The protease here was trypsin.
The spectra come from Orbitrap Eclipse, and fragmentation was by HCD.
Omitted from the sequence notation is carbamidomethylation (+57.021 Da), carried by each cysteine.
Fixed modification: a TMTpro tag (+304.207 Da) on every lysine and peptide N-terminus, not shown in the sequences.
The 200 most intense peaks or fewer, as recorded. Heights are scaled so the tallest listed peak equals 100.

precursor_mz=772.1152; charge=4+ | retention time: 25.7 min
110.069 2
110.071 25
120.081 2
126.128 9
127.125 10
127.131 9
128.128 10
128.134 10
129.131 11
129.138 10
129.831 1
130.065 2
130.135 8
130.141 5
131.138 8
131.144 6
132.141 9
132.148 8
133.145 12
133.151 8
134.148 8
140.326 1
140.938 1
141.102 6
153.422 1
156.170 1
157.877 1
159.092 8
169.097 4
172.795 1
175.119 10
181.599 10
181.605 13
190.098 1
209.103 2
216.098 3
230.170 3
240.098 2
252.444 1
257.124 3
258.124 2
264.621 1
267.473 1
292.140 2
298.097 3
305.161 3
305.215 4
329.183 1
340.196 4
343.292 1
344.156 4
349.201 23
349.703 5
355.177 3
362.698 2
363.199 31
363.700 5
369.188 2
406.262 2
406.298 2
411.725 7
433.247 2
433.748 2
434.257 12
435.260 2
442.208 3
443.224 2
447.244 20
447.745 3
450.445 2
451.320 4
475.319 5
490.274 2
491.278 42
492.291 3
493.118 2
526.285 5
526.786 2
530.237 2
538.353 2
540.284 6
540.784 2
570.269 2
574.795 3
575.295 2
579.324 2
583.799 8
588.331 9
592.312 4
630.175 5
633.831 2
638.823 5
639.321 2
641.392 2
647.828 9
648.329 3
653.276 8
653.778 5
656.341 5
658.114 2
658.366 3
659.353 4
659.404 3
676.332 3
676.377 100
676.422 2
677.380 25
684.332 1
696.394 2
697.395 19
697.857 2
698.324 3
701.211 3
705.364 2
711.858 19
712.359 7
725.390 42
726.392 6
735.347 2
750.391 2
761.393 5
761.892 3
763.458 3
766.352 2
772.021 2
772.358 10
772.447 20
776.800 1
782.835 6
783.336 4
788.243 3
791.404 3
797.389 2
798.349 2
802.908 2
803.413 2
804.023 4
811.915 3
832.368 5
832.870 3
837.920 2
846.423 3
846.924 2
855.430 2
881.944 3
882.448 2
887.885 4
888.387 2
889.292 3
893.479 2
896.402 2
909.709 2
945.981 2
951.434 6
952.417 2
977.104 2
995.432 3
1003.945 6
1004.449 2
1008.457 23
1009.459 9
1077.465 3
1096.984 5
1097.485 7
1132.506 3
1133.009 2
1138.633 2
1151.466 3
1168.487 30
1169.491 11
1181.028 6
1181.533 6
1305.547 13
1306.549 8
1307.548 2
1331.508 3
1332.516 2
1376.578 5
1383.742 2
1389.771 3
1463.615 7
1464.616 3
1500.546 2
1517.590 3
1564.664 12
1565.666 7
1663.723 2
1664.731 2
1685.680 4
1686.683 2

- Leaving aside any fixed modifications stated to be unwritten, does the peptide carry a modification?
  No reportable modification.

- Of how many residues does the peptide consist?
  The peptide has 25 residues.

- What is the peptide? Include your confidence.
  1. EGPHPAWSQQVTSAHCGCDPSGLFR [99%]

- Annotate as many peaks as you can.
  H immonium	110.071
F immonium	120.081
reporter ion	126.128
reporter ion	127.125
reporter ion	127.131
reporter ion	128.128
reporter ion	128.134
reporter ion	129.131
reporter ion	129.138
reporter ion	130.135
reporter ion	130.141
reporter ion	131.138
reporter ion	131.144
reporter ion	132.141
reporter ion	132.148
reporter ion	133.145
reporter ion	133.151
reporter ion	134.148
internal PA-CO	141.102
W immonium	159.092
internal PA	169.097
y1	175.119
internal AH	209.103
internal SQ	216.098
internal QQ	257.124
internal AW	258.124
internal GPH	292.140
internal HC	298.097
y2-NH3	305.161
cleaved tag	305.215
internal QVT	329.183
internal SQQ	344.156
internal PAW	355.177
b4++	363.199
b4++ M+1	363.700
a1	406.262
b5++	411.725
b1	434.257
b1 M+1	435.260
internal PAWS	442.208
internal SQQV	443.224
b6++	447.244
b6++ M+1	447.745
b2	491.278
y4	492.291
internal CGCD	493.118
internal WSQQ	530.237
b7++	540.284
b7++ M+1	540.784
internal PAWSQ	570.269
b8-H2O++	574.795
b8-H2O++ M+1	575.295
y5	579.324
b8++	583.799
b3	588.331
b9-H2O++	638.823
b9-H2O++ M+1	639.321
b9++	647.828
b9++ M+1	648.329
y11++	653.276
y11++ M+1	653.778
y6-H2O	658.366
y6-NH3	659.353
y6	676.377
y6 M+1	677.380
a4	697.395
internal PAWSQQ	698.324
b10++	711.858
b10++ M+1	712.359
b4	725.390
b4 M+1	726.392
b11++	761.393
b11++ M+1	761.892
y14++	782.835
y14++ M+1	783.336
y7	791.404
b12-H2O++	802.908
b12-H2O++ M+1	803.413
b19+++	804.023
b12++	811.915
y15++	832.368
y15++ M+1	832.870
b13-H2O++	846.423
b13-H2O++ M+1	846.924
b13++	855.430
b14-H2O++	881.944
b14-H2O++ M+1	882.448
y16-NH3++	887.885
y16-NH3++ M+1	888.387
b6	893.479
y16++	896.402
y8	951.434
y18-NH3++	995.432
y18++	1003.945
y18++ M+1	1004.449
y9	1008.457
y9 M+1	1009.459
y19++	1096.984
y19++ M+1	1097.485
y20++	1132.506
y20++ M+1	1133.009
y10-NH3	1151.466
y10	1168.487
y10 M+1	1169.491
y21++	1181.028
y21++ M+1	1181.533
y11	1305.547
y11 M+1	1306.549
y11 M+2	1307.548
y12	1376.578
y13	1463.615
y13 M+1	1464.616
y14	1564.664
y14 M+1	1565.666
y15	1663.723
y15 M+1	1664.731